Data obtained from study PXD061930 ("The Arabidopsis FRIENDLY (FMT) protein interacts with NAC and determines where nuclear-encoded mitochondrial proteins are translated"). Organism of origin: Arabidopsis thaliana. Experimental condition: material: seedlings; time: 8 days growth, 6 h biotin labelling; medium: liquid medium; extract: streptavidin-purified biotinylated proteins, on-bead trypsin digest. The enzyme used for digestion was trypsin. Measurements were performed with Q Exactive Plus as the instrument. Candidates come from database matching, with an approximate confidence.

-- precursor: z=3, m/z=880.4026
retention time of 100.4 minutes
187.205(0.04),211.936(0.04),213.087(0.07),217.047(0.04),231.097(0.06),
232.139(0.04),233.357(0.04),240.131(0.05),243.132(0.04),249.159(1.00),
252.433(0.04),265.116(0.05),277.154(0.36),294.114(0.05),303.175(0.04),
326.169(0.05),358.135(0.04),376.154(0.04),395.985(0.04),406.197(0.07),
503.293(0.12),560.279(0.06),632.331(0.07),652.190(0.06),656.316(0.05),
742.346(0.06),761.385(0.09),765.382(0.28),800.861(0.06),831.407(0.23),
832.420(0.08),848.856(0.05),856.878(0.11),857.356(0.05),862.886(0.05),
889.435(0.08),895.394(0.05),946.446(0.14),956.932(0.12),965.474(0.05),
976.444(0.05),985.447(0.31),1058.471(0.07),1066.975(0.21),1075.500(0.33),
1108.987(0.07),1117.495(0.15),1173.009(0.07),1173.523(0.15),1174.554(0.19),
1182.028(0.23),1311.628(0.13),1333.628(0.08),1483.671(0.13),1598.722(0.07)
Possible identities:
- YIETYGSLNN(+0.98)GDHVENAEESLAGR (95%)
Modifications: deamidation on N10 | Calculated monoisotopic mass: 2638.1783 Da | Precursor mass error: +2.9 ppm | Explained intensity: 76% | Cleavages seen: 18 of 23 | Residues the ladder does not order: Y1-I2, S7-L8, G11-D12, S20-L21, G23-R24
Interpreted peaks:
213.087	internal ET-H2O
231.097	internal ET
232.139	y(2)
243.132	internal IE
249.159	a(2)
265.116	internal TY
277.154	b(2)
303.175	y(3)
406.197	b(3)
503.293	y(5)
632.331	y(6)
656.316	y(12) 2+
742.346	y(14) 2+
761.385	y(7)
832.420	y(8)
856.878	y(16) 2+
895.394	b(16)-H2O 2+
946.446	y(9)
956.932	y(18) 2+
976.444	y(19)-H2O 2+
985.447	y(19) 2+
1058.471	y(10)-NH3
1066.975	y(20) 2+
1075.500	y(10)
1108.987	y(21)-NH3 2+
1117.495	y(21) 2+
1173.009	y(22)-H2O 2+
1173.523	y(22)-NH3 2+
1174.554	y(11)
1182.028	y(22) 2+
1311.628	y(12)
1483.671	y(14)
1598.722	y(15)